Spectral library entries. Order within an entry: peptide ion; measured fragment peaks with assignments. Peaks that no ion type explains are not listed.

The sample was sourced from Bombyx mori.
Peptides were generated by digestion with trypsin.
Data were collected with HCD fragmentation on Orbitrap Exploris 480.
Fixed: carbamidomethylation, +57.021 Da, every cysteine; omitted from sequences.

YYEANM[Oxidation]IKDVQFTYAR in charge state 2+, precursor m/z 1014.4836
x = 175.119 i = 2432 id = y1
x = 246.158 i = 984 id = y2
x = 262.086 i = 711 id = int(NM[Oxidation])
x = 293.113 i = 1253 id = int(YE)
x = 299.139 i = 6950 id = a2
x = 315.130 i = 826 id = int(EAN)
x = 327.134 i = 4061 id = b2
x = 333.125 i = 453 id = int(ANM[Oxidation])
x = 364.152 i = 635 id = int(YEA)
x = 409.221 i = 1208 id = y3
x = 456.177 i = 2927 id = b3
x = 478.196 i = 440 id = int(YEAN)
x = 510.269 i = 1931 id = y4
x = 527.214 i = 1094 id = b4
x = 624.228 i = 529 id = b5-NH3
x = 641.261 i = 789 id = b5
x = 657.337 i = 2007 id = y5
x = 751.374 i = 783 id = y12^2+
x = 754.896 i = 1564 id = y13-CH4SO^2+
x = 771.269 i = 477 id = b6-NH3
x = 785.394 i = 3492 id = y6
x = 786.903 i = 1557 id = y13^2+
x = 788.296 i = 710 id = b6
x = 819.416 i = 1504 id = y14-CH4SO^2+
x = 842.419 i = 462 id = y14-H2O^2+
x = 851.419 i = 1334 id = y14^2+
x = 884.467 i = 4533 id = y7
x = 900.951 i = 720 id = y15-CH4SO^2+
x = 901.460 i = 1228 id = y15-CH4SO^2+ iso1
x = 932.949 i = 730 id = y15^2+
x = 982.482 i = 10000 id = precursor-CH4SO^2+
x = 999.492 i = 7196 id = y8
x = 1080.509 i = 690 id = b9-CH4SO
x = 1127.588 i = 7506 id = y9
x = 1144.516 i = 576 id = b9
x = 1240.670 i = 4131 id = y10
x = 1323.702 i = 1917 id = y11-CH4SO
x = 1387.714 i = 847 id = y11
x = 1437.749 i = 1998 id = y12-CH4SO
x = 1483.737 i = 446 id = y12-H2O
x = 1501.752 i = 728 id = y12
x = 1637.838 i = 892 id = y14-CH4SO
Confidence: 99%

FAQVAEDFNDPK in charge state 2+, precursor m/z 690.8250
x = 147.113 i = 1503 id = y1
x = 171.113 i = 397 id = int(VA)
x = 191.118 i = 3816 id = a2
x = 200.103 i = 1782 id = int(AQ)
x = 200.140 i = 1780 id = int(QV-CO)
x = 201.086 i = 681 id = int(AE)
x = 219.113 i = 3145 id = b2
x = 226.155 i = 1209 id = y2-H2O
x = 228.134 i = 806 id = int(QV)
x = 244.166 i = 10000 id = y2
x = 262.117 i = 352 id = int(FN)
x = 263.102 i = 326 id = int(DF)
x = 299.172 i = 696 id = int(AQV)
x = 316.113 i = 882 id = int(AED)
x = 319.179 i = 475 id = a3
x = 347.172 i = 4917 id = b3
x = 359.194 i = 551 id = y3
x = 377.146 i = 543 id = int(DFN)
x = 415.182 i = 336 id = int(VAED)
x = 446.245 i = 469 id = b4
x = 456.209 i = 386 id = y4-NH3
x = 473.237 i = 800 id = y4
x = 492.172 i = 786 id = int(DFND)
x = 572.768 i = 583 id = y10-H2O^2+
x = 620.305 i = 1421 id = y5
x = 735.331 i = 1849 id = y6
x = 846.367 i = 365 id = y7-H2O
x = 864.375 i = 2070 id = y7
x = 890.413 i = 380 id = b8-H2O
x = 918.387 i = 421 id = y8-NH3
x = 935.413 i = 5479 id = y8
x = 1034.481 i = 2766 id = y9
x = 1145.513 i = 624 id = y10-NH3
x = 1162.545 i = 373 id = y10
Confidence: 99%

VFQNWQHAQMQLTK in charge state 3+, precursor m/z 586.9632
x = 159.092 i = 3413 id = imm(W)
x = 219.149 i = 10000 id = a2
x = 230.150 i = 895 id = y2-H2O
x = 247.145 i = 1677 id = b2
x = 248.161 i = 4211 id = y2
x = 361.245 i = 1482 id = y3
x = 429.187 i = 1120 id = int(QNW)
x = 478.756 i = 1065 id = y8^2+
x = 489.306 i = 800 id = y4
x = 534.272 i = 869 id = y9-NH3^2+
x = 620.349 i = 1204 id = y5
x = 692.846 i = 1165 id = y11^2+
x = 747.866 i = 873 id = y12-H2O^2+
x = 748.370 i = 3308 id = y12-NH3^2+
x = 819.441 i = 2472 id = y7
x = 830.410 i = 1025 id = y13^2+
x = 956.498 i = 3669 id = y8
x = 1067.523 i = 829 id = y9-NH3
x = 1084.559 i = 921 id = y9
Confidence: 99%

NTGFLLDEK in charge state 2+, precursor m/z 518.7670
x = 120.081 i = 7368 id = imm(F)
x = 129.103 i = 10000 id = y1-H2O
x = 130.086 i = 5413 id = y1-NH3
x = 147.113 i = 7466 id = y1
x = 188.103 i = 2309 id = a2
x = 216.098 i = 2444 id = b2
x = 258.146 i = 1879 id = y2-H2O
x = 276.156 i = 2225 id = y2
x = 318.183 i = 913 id = int(GFL)
x = 391.184 i = 1856 id = y3
x = 504.267 i = 2027 id = y4
x = 617.352 i = 1874 id = y5
x = 764.421 i = 1101 id = y6
x = 821.443 i = 2458 id = y7
Confidence: 99%